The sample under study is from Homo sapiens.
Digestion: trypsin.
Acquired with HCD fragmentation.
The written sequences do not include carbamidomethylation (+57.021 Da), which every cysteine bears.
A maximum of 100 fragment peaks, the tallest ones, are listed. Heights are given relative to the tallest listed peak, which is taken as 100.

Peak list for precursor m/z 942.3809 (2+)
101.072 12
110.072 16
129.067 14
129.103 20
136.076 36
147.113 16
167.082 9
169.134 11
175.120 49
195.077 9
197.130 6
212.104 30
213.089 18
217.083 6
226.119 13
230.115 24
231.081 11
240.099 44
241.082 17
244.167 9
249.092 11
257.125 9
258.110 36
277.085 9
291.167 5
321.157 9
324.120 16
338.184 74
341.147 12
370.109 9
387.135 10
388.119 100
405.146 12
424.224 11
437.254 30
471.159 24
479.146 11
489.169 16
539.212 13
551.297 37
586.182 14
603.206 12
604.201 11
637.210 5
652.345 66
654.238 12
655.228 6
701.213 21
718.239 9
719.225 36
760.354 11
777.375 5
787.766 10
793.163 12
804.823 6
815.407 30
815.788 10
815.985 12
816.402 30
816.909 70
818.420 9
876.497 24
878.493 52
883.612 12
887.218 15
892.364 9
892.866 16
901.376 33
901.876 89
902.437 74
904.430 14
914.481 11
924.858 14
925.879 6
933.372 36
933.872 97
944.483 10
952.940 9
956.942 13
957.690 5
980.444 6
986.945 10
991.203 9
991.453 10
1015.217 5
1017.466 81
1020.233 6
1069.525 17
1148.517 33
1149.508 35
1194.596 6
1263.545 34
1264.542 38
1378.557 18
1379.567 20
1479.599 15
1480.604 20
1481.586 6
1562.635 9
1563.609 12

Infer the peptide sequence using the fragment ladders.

A precursor at m/z 942.3809 with charge 2+ means a neutral mass of 1882.747 Da.

Stepping through the y ions from the C-terminus, beginning from water plus a proton (19.018):
y1 175.120: +156.102 = R
y2 338.184: +163.064 = Y
y3 437.254: +99.070 = V
y4 551.297: +114.043 = N
y5 652.345: +101.048 = T
y6 815.407: +163.062 = Y
y7 902.437: +87.030 = S
y8 1017.466: +115.029 = D
y9 1148.517: +131.051 = M
y10 1263.545: +115.028 = D
y11 1378.557: +115.012 = D
y12 1479.599: +101.042 = T
The gap from the last y ion to the whole peptide (MH+) is 404.16, which corresponds to a gap of unknown composition

b series | from N-terminus | start H+ (1.007):
b2 258.110: +257.103 = a gap, perhaps A + W, or C(+57.02) + P, or E + Q
b3 405.146: +147.036 = M(+15.99)

Together the steps give [gap 257.103]M(+15.99)TDDMDSYTNVYR, with each open stretch written as its mass.

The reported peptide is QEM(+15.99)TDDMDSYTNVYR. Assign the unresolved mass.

- QE: calculated 257.101, observed 257.103
The whole peptide comes to 1882.735 Da, against 1882.747 measured.

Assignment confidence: 0.99
Peak labels:
101.072  a1
136.076  imm(Y)
175.120  y1
217.083  internal-TD
230.115  a2
231.081  internal-M(+15.99)T-H2O
240.099  b2-H2O
241.082  b2-NH3
249.092  internal-M(+15.99)T
258.110  b2
277.085  internal-EM(+15.99)
321.157  y2-NH3
338.184  y2
341.147  b3-CH4SO
387.135  b3-H2O
388.119  b3-NH3
405.146  b3
437.254  y3
479.146  internal-M(+15.99)TDD
489.169  b4-NH3
551.297  y4
603.206  b5-H2O
604.201  b5-NH3
652.345  y5
718.239  b6-H2O
719.225  b6-NH3
804.823  y13-H2O^2
815.407  y6
902.437  y7
933.372  precursor-H2O^2
933.872  precursor-NH3^2
1017.466  y8
1148.517  y9
1263.545  y10
1264.542  y10 isotope
1378.557  y11
1379.567  y11 isotope
1479.599  y12
1480.604  y12 isotope